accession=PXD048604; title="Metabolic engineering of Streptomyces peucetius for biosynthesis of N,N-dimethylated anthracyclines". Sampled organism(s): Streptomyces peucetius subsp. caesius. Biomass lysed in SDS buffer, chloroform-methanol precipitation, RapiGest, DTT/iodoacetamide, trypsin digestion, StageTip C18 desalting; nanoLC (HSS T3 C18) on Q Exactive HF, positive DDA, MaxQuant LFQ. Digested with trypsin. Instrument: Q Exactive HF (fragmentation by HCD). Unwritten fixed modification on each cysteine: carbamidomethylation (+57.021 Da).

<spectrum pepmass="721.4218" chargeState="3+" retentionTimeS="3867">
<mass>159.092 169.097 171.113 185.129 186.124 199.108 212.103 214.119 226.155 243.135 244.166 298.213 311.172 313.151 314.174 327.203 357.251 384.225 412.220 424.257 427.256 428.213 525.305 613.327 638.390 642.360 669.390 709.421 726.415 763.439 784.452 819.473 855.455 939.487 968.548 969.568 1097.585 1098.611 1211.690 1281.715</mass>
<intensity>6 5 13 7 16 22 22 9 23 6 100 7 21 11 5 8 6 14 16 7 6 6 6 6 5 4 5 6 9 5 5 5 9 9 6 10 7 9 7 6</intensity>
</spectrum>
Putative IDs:
1. TPNVLIALELEGKNELAIPK (secure, 99%)
Modifications: none
Mass error: +3.6 ppm
Explained intensity: 83%
Backbone bonds with an ion: 12 of 19
Precursor neutral mass: 2161.244 Da
Peak assignments:
244.166 → y2+
357.251 → y3+
784.452 → y7+
969.568 → y9+
1098.611 → y10+
1211.690 → y11+
819.473 → y15++
199.108 → b2+
313.151 → b3+
412.220 → b4+
525.305 → b5+
638.390 → b6+
709.421 → b7+
226.155 → y2-H2O+
327.203 → y6-NH3++
384.225 → y7-NH3++
171.113 → a2+
185.129 → internal-IA
186.124 → internal-GK
212.103 → internal-PN
214.119 → internal-NV
243.135 → internal-LE
298.213 → internal-LIA
311.172 → internal-PNV
314.174 → internal-ALE
424.257 → internal-PNVL
427.256 → internal-IALE
428.213 → internal-NELA